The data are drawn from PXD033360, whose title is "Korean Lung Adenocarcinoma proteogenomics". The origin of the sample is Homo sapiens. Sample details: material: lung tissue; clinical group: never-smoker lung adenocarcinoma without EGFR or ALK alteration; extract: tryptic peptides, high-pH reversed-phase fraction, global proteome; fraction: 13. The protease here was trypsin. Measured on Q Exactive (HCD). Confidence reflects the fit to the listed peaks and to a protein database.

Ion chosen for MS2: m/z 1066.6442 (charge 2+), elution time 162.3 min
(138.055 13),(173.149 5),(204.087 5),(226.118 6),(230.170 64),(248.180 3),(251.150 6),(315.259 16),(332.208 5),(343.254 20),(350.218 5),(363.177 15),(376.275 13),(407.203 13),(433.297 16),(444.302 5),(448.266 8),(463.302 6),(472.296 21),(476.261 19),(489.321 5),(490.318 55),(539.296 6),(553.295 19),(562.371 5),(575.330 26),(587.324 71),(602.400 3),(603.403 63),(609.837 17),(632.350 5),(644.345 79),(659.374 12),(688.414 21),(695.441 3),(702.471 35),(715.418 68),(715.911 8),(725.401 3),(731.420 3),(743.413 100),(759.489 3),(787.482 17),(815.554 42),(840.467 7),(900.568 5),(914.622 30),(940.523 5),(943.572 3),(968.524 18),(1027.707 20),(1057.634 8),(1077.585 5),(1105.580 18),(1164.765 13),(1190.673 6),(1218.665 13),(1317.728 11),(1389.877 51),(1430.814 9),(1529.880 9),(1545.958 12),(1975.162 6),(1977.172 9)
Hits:
  (tmt)-IEDGVPQHLVLVLGGK(tmt), 0.99
PTMs: a TMT 6/10/11-plex tag on the N-terminus and a TMT 6/10/11-plex tag on K16
Molecular formula: C92[13C]8H168N22[15N]2O26
Calculated monoisotopic mass: 2131.2771 Da
Precursor error: -1.5 ppm
Backbone bonds with an ion: 15 of 15
Taxon: Homo sapiens
Precursor neutral mass: 2131.274 Da
Residues whose order the peaks leave open: none
Peak assignments:
(138.055 13) "?",(173.149 5) "?",(204.087 5) "?",(226.118 6) "internal-PQ",(230.170 64) "cleaved tag",(248.180 3) "?",(251.150 6) "internal-HL",(315.259 16) "a1",(332.208 5) "?",(343.254 20) "b1",(350.218 5) "internal-HLV",(363.177 15) "internal-PQH",(376.275 13) "y1",(407.203 13) "?",(433.297 16) "y2",(444.302 5) "a2",(448.266 8) "?",(463.302 6) "internal-HLVL",(472.296 21) "b2",(476.261 19) "internal-PQHL",(489.321 5) "?",(490.318 55) "y3",(539.296 6) "?",(553.295 19) "b8^2+",(562.371 5) "?",(575.330 26) "internal-PQHLV",(587.324 71) "b3",(602.400 3) "?",(603.403 63) "y4",(609.837 17) "b9^2+",(632.350 5) "?",(644.345 79) "b4",(659.374 12) "b10^2+",(688.414 21) "internal-PQHLVL",(695.441 3) "y11^2+",(702.471 35) "y5",(715.418 68) "a5",(715.911 8) "b11^2+",(725.401 3) "b5-18",(731.420 3) "?",(743.413 100) "b5",(759.489 3) "?",(787.482 17) "?",(815.554 42) "y6",(840.467 7) "b6",(900.568 5) "?",(914.622 30) "y7",(940.523 5) "a7",(943.572 3) "?",(968.524 18) "b7",(1027.707 20) "y8",(1057.634 8) "prec-18^2+",(1077.585 5) "a8",(1105.580 18) "b8",(1164.765 13) "y9",(1190.673 6) "a9",(1218.665 13) "b9",(1317.728 11) "b10",(1389.877 51) "y11",(1430.814 9) "b11",(1529.880 9) "b12",(1545.958 12) "y13",(1975.162 6) "?",(1977.172 9) "?"